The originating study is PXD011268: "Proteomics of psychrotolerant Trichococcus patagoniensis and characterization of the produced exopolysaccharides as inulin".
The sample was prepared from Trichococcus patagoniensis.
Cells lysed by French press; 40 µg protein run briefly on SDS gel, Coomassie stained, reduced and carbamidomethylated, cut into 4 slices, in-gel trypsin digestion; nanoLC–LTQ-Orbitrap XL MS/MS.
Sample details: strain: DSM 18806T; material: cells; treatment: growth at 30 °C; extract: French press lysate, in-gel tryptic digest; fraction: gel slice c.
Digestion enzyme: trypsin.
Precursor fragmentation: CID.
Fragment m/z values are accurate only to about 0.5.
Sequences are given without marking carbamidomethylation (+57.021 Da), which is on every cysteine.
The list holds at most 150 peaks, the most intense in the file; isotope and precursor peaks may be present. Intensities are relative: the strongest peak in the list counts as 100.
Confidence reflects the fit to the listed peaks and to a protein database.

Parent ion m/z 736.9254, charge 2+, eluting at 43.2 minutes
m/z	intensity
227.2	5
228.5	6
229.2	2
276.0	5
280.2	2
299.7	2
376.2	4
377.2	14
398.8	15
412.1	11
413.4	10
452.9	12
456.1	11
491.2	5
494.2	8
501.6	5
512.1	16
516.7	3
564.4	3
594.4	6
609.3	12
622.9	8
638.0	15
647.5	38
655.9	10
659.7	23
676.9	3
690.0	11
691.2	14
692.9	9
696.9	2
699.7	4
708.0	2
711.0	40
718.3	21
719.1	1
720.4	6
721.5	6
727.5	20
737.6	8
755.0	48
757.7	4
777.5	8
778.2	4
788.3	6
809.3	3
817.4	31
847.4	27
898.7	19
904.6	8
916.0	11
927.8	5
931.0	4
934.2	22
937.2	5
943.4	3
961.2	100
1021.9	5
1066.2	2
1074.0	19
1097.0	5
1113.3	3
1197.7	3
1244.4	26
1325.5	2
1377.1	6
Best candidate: VEAVIGSPALFLEK (confidence 99%)
Modifications: none
Monoisotopic mass: 1471.8286 Da
Bonds covered: 9 of 13
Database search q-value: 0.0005
Protein match: Triosephosphate isomerase (tpiA, A0A2T5IN60)
Protein's organism: Trichococcus patagoniensis
Peak assignments:
m/z 276.0: y2
m/z 299.7: b3
m/z 398.8: b4
m/z 452.9: y8++
m/z 512.1: b5
m/z 638.0: b7-H2O
m/z 655.9: b7
m/z 720.4: y6
m/z 727.5: prec-H2O++
m/z 817.4: y7
m/z 937.2: b10
m/z 943.4: y9-H2O
m/z 961.2: y9
m/z 1066.2: b11-H2O
m/z 1244.4: y12